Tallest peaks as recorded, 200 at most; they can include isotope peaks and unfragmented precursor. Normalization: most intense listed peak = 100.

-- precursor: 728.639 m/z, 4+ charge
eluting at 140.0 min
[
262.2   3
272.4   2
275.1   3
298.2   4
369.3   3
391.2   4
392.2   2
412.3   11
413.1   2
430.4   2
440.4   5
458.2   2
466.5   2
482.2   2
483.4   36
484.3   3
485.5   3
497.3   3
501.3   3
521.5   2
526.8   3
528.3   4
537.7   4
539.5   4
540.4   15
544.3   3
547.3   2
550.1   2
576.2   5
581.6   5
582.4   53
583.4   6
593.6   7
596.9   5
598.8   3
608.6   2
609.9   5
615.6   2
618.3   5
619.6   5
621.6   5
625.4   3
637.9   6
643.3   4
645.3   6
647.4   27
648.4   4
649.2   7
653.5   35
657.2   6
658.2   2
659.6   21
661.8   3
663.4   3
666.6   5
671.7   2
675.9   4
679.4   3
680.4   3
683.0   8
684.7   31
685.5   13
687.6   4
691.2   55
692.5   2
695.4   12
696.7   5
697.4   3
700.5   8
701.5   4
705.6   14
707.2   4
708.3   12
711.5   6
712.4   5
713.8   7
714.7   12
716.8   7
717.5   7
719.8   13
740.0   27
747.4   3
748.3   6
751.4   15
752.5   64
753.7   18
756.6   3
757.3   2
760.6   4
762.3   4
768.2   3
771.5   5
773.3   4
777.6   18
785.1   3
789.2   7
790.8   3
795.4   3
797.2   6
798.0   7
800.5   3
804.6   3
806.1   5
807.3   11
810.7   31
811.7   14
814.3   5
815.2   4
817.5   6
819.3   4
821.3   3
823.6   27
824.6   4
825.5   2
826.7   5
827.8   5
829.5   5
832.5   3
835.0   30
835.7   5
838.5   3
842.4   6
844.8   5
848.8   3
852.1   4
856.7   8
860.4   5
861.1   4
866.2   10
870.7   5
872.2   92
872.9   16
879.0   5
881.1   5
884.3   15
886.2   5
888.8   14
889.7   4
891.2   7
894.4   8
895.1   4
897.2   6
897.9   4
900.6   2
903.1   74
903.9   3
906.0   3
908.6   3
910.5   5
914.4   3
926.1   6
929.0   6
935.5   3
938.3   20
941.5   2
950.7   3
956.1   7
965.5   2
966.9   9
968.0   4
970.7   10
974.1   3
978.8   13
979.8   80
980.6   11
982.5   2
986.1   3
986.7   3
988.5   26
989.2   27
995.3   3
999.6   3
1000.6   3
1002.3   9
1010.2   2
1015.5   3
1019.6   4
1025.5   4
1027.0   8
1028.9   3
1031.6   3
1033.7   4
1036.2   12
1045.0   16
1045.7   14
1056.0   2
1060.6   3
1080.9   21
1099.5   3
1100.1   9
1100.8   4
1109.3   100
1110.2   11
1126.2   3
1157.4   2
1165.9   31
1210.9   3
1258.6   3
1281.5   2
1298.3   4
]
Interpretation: ETNIPVFHDDQHGTAIVTLAGLVNALR(+10.01) (99%)
Modifications: a heavy SILAC label on R27
Monoisotopic mass: 2910.5227 Da
Bond coverage: 8 of 26
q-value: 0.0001
Order taken from the database: E1-T18, L26-R27
Identified fragments: y2 298.2, y3 369.3, y8^2 412.3, y4 483.4, y4+i 484.3, y5 582.4, y5+i 583.4, b18^3 659.6, y6 695.4, y15^2 or b21^3 740.0, y7 752.5, y7+i 753.7, b22^3 777.6, b23^3 810.7, y8 823.6, y8+i 824.6, b25^3 or y17^2 872.2, b18^2 988.5, b19-H2O^2 1036.2, b19^2 1045.0, b20^2 1080.9, b21-H2O^2 1100.1, b21^2 1109.3, b22^2 1165.9

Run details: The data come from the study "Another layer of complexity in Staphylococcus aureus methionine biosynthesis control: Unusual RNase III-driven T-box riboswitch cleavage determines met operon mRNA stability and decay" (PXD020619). Sample source (organism): Staphylococcus aureus subsp. aureus str. Newman. Digestion protease: trypsin. The method of fragmentation was CID. Expect fragment mass errors of up to 0.5 m/z.